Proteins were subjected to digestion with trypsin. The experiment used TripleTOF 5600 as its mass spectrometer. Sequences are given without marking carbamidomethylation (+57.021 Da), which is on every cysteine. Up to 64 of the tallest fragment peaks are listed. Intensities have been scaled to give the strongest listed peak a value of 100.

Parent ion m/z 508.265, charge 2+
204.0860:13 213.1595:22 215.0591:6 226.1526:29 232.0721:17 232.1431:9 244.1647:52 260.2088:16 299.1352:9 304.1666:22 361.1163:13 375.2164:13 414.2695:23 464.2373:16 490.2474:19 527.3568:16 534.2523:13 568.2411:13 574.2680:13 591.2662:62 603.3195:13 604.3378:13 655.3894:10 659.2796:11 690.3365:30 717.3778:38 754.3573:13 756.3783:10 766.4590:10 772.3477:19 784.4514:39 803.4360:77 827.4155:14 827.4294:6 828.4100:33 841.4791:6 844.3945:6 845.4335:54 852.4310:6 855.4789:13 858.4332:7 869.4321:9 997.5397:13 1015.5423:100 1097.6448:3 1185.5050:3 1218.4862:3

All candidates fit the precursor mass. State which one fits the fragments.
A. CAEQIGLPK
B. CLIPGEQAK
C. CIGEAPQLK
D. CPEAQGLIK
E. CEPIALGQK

A (CAEQIGLPK). The number of matched b and y ions is 8 for A, 2 for B, 2 for C, 2 for D and 2 for E.

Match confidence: very strong
Assigned peaks: 244.16: y2 | 784.45: y7 | 226.15: y2-H2O | 414.27: y4 | 232.07: b2 | 527.36: y5 | 855.48: y8 | 361.12: b3 | 754.36: b7-H2O | 659.28: b6